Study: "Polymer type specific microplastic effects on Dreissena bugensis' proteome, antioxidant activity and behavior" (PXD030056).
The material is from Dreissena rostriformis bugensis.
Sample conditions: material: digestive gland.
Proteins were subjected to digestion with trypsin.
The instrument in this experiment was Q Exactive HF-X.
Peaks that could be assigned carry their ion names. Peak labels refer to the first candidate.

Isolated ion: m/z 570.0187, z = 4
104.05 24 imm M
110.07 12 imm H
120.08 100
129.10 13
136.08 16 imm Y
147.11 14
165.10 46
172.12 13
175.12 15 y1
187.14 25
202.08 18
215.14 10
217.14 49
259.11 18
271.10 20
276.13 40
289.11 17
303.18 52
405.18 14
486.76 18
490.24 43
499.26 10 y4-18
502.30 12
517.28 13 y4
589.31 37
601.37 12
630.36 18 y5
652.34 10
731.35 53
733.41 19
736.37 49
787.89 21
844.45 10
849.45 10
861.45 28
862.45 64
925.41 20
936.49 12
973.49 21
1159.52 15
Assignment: TKHTQQMEQYNEELENVR, 0.60
Neutral mass: 2276.046 Da
Apparently also in the isolation window: SNSLFVGGNSR (2+, m/z 569.29): 202.08 is b2 | 289.11 is b3 | 490.24 is y5 | 589.31 is y6 | 736.37 is y7 | 849.45 is y8 | 936.49 is y9